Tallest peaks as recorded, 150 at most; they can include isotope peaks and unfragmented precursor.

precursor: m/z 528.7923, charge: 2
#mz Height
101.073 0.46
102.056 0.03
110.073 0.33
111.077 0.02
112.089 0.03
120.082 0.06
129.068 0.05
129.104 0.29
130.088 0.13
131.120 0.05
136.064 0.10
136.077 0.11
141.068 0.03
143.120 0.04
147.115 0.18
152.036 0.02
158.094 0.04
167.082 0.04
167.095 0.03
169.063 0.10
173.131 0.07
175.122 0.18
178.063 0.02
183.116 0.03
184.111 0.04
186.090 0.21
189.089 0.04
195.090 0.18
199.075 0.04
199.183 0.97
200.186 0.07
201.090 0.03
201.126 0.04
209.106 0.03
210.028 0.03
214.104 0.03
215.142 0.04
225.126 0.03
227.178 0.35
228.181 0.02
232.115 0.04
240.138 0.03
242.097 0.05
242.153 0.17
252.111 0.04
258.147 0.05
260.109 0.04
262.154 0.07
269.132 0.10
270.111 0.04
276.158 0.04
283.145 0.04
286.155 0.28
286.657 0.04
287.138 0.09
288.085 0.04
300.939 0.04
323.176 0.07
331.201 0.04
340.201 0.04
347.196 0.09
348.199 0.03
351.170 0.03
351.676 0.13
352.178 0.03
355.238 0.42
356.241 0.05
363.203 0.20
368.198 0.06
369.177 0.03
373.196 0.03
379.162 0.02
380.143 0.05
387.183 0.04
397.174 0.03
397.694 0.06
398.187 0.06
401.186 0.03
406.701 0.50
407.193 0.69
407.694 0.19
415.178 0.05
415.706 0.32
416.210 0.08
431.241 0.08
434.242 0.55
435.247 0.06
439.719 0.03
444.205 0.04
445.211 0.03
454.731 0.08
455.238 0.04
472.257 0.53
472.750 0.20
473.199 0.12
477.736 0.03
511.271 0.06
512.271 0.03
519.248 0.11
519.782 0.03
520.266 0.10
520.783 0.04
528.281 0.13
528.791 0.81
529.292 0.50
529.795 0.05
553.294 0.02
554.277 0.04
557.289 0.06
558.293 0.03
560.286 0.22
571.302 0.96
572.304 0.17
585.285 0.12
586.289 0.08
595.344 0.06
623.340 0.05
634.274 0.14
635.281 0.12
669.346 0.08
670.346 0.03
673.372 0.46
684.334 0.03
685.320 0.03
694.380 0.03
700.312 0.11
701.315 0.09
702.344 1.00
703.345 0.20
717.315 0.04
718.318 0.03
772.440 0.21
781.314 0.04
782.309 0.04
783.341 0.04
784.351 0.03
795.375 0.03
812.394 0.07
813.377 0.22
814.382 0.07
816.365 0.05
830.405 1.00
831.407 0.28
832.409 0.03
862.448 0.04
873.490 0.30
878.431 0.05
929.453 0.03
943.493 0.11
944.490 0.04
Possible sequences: {"LLQMHATSR": "99%"}
Chemical formula: C44H77N15O13S | Matched intensity: 62% | Residues whose order the peaks leave open: none
Ion assignments: 702.34 [y6] | 830.41 [y7] | 199.18 [a2] | 571.30 [y5] | 528.79 [p^2] | 407.19 [y7-17^2] | 434.24 [y4] | 529.29 [p^2 iso1] | 406.70 [y7-18^2] | 101.07 [Q immonium] | 355.24 [b3] | 227.18 [b2] | 110.07 [H immonium] | 415.71 [y7^2] | 286.16 [y5^2] | 831.41 [y7 iso1] | 813.38 [y7-17] | 363.20 [y3] | 703.35 [y6 iso1] | 407.69 [y7-17^2 iso1] | 175.12 [y1] | 572.30 [y5 iso1] | 242.15 [LQ internal] | 351.68 [y6^2] | 943.49 [y8] | 416.21 [y7^2 iso1] | 200.19 [a2 iso1] | 262.15 [y2] | 814.38 [y7-17 iso1] | 812.39 [y7-18] | 435.25 [y4 iso1] | 595.34 [a5] | 356.24 [b3 iso1] | 623.34 [b5] | 529.80 [p^2 iso2] | 232.12 [QM-28 internal] | 554.28 [y5-17] | 944.49 [y8 iso1] | 260.11 [QM internal] | 189.09 [TS internal] | 158.09 [y1-17] | 286.66 [y5^2 iso1] | 209.11 [HA internal] | 519.78 [p-18^2] | 373.20 [LQM internal] | 397.17 [QMH internal] | 832.41 [y7 iso2] | 684.33 [y6-18] | 694.38 [b6] | 352.18 [y6^2 iso1] | 685.32 [y6-17] | 112.09 [R-17 immonium] | 111.08 [H immonium iso1] | 553.29 [y5-18] | 228.18 [b2 iso1]
Likely also present: HGGYGLDTM[+15.9949]DGDAEK, 3+, precursor 527.90. Ions: 147.12 [y1] | 195.09 [b2] | 252.11 [b3] | 276.16 [y2] | 347.20 [y3] | 415.18 [b4] | 519.25 [y5] | 585.29 [b6] | 634.27 [y6] | 700.31 [b7] | 781.31 [y7]

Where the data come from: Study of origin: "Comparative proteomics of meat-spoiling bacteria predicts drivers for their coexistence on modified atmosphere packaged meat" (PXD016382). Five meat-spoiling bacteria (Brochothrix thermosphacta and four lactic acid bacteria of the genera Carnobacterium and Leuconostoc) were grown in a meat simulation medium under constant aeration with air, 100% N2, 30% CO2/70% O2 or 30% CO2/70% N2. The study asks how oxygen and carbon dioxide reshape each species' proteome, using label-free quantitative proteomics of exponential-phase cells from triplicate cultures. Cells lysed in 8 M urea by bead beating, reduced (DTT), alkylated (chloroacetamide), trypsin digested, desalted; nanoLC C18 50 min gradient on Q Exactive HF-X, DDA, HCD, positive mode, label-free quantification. The sample: material: bacterial cells; medium: meat simulation medium; time: exponential growth phase. Enzyme used for proteolysis: trypsin. Acquisition: HCD on Q Exactive HF-X.